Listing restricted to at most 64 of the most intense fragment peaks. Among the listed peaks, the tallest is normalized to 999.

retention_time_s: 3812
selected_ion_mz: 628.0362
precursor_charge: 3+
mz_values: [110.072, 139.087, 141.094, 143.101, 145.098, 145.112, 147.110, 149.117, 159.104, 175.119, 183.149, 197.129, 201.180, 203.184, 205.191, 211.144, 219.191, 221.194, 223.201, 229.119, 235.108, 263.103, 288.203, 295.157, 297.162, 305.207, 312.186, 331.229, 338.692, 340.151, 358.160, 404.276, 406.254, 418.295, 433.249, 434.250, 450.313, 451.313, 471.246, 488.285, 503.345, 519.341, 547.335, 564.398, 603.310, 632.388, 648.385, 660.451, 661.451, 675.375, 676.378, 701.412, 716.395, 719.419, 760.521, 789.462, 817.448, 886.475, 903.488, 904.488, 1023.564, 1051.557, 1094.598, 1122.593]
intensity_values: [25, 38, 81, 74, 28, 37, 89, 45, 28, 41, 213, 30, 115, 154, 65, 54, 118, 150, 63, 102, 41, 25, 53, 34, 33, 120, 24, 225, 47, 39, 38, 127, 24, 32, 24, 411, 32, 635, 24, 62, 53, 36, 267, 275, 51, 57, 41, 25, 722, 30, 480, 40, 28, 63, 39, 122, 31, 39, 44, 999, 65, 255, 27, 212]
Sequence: [iTRAQ8plex]-EIELDFAVPLK[iTRAQ8plex]
Confidence in the match: almost certain
Molecular formula: C74[13C]14H144N18[15N]2O24
Monoisotopic mass: 1881.1073 Da
Error: -10.9 ppm
Bonds covered: 10 of 10
Residues the ladder does not order: none
Matched peaks: 904.488 b5; 661.451 y3; 451.313 y1; 676.378 b3; 434.250 b1; 564.398 y2; 547.335 b2; 1051.557 b6; 331.229 y3(2+); 183.149 int PL-CO; 1122.593 b7; 789.462 b4; 229.119 int LD; 1023.564 a6; 211.144 int PL; 235.108 int DF-CO; 648.385 a3; 760.521 y4; 340.151 int ELD-H2O; 886.475 b5-H2O; 358.160 int ELD; 519.341 a2; 197.129 int VP; 1094.598 a7; 263.103 int DF; 406.254 a1; 471.246 int IELD

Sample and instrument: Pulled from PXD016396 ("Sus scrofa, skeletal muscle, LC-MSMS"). The sample is from Sus scrofa domesticus. Sample conditions: run type: fraction series; strain: Duroc x Landrace x Large White crossbred; material: longissimus dorsi skeletal muscle; multiplexed diets: control (1.31% lysine), lysine deficiency (0.83% lysine), lysine rescue, pooled reference; fraction: 14. The sample was digested using trypsin. How were the spectra acquired? On Orbitrap Fusion, using HCD.